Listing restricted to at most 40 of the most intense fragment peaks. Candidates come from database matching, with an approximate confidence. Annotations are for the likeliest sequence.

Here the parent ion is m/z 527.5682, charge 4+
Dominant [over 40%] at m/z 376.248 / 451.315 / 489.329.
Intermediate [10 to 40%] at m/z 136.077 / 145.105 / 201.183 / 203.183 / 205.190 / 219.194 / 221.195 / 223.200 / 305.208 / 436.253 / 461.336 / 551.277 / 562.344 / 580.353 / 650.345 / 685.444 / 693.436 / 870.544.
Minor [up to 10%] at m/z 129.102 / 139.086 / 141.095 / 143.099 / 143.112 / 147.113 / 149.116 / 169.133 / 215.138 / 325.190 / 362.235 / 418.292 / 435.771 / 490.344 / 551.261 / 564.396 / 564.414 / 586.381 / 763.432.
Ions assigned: 305.21 = whole tag, 376.25 = b1, 451.32 = y1, 461.34 = a2, 489.33 = b2, 562.34 = y2-H2O, 580.35 = y2, 586.38 = b3, 685.44 = b4, 693.44 = y3, 870.54 = b6
Candidate peptides:
  (+304.21)-ALPVQGLSSSAVLEK(+304.21): 99%
Modified residues: an iTRAQ 8-plex tag on the N-terminus and an iTRAQ 8-plex tag on K15
Elemental formula: C80[13C]14H163N23[15N]2O28
Monoisotopic mass: 2106.2510 Da
Precursor mass error: -3.5 ppm
Explained intensity: 53%
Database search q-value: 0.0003
Protein match: sphinganine-1-phosphate aldolase (SGPL1, A0ABI7XME8)
Neutral mass: 2106.244 Da
Order taken from the database: Q5-G6, L7-V12

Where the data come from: Sample from Felis catus. Recorded for this sample: time: 7 days post-infection. The enzyme used for digestion was trypsin. The peptides were measured on TripleTOF 5600.